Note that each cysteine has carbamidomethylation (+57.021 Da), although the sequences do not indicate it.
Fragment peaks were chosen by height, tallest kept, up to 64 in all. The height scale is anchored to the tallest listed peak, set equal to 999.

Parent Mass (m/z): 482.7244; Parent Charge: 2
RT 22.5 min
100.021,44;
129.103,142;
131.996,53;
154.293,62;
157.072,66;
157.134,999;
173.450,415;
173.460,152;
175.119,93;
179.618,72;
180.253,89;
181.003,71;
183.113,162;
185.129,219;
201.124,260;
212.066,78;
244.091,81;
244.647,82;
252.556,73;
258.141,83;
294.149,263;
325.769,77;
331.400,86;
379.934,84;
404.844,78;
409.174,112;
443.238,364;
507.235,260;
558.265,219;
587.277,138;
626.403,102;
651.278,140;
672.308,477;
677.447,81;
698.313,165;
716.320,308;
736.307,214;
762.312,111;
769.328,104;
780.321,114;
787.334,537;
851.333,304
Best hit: ALENQDM[Oxidation]K 99%
Modified residues: oxidation on M7 | Explained intensity: 33% | Backbone bonds with an ion: 4 of 7 | Order not fixed by the main ion series: A1-L2, N4-Q5, M7-K8
Explained peaks: y2 = 294.149, y3 = 409.174, y5 = 651.278, y6 = 780.321, b2 = 185.129, y1-H2O = 129.103, y5-CH4SO = 587.277, y6-CH4SO = 716.320, y6-H2O = 762.312, a2 = 157.134

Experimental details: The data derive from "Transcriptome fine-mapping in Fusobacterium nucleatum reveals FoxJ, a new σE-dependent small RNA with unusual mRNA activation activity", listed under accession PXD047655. In terms of species, the sample is from Fusobacterium nucleatum subsp. nucleatum ATCC 23726. The sample: strain: ATCC 23726; material: cells; genome: NZ_CP028109.1. Enzyme used for proteolysis: trypsin. Tandem mass spectra were obtained on Orbitrap Fusion by means of HCD fragmentation.